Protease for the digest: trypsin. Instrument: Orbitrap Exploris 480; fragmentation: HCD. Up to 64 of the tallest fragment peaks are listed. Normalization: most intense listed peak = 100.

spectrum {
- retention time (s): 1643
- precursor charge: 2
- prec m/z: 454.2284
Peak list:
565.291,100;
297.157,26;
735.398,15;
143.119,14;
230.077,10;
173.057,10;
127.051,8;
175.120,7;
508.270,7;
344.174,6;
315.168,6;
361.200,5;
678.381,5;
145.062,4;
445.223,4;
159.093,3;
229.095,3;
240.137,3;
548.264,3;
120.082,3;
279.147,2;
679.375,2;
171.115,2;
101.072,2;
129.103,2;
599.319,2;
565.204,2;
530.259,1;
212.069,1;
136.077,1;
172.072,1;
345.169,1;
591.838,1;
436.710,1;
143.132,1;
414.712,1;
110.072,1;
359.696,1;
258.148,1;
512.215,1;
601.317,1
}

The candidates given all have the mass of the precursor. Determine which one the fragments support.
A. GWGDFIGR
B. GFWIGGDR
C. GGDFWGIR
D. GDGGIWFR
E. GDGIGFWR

Final answer: E, GDGIGFWR. Count of matched b and y ions: 1 for A, 1 for B, 3 for C, 6 for D and 8 for E.

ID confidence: 0.99
Matched peaks:
| m/z | ion |
|---|---|
| 120.08 | immonium F |
| 143.12 | int GI-CO |
| 145.06 | a2 |
| 159.09 | immonium W |
| 171.12 | int GI |
| 173.06 | b2 |
| 175.12 | y1 |
| 212.07 | b3-H2O |
| 230.08 | b3 |
| 344.17 | y2-NH3 |
| 361.20 | y2 |
| 445.22 | precursor-H2O++ |
| 508.27 | y3 |
| 548.26 | y4-NH3 |
| 565.29 | y4 |
| 678.38 | y5 |
| 735.40 | y6 |